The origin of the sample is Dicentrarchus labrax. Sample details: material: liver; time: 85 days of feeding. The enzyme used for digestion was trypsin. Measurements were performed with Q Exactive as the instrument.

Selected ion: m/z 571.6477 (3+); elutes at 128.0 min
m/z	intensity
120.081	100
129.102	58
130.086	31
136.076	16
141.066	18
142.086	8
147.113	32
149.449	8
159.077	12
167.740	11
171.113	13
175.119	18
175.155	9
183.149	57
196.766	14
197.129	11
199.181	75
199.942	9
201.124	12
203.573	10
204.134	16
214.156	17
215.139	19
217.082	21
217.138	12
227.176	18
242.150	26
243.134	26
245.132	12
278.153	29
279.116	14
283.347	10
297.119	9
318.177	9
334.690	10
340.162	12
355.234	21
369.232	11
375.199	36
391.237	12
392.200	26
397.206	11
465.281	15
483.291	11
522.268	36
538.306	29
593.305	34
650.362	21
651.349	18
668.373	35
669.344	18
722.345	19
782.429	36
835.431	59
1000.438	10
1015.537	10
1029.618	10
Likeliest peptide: QLLQANPILEAFGNGK
Conf.: 99%
Modifications: none; Chemical formula: C77H125N21O23; Precursor mass error: -2.6 ppm; Bond coverage: 12 of 15; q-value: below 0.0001; From protein: Myosin-9 (LOC127357124, A0A8C4IEE6); Position in protein: 211-226; Organism: Dicentrarchus labrax
Ion assignments: y1 +K = 147.113, y2 +G = 204.134, y3 +N = 318.177, y4 +G = 375.199, y5 +F = 522.268, y6 +A = 593.305, y7 +E = 722.345, y8 +L = 835.431, b2 +QL = 242.150, b3 +L = 355.234, b4 +Q = 483.291, b6 +AN = 668.373, y1-18 = 129.102, y1-17 = 130.086, b4-18 = 465.281, b6-18 = 650.362, b6-17 = 651.349, a2 = 214.156, internal LL-28 = 199.181, internal LE-28 = 215.139, internal LL = 227.176, internal LE = 243.134, imm. F = 120.081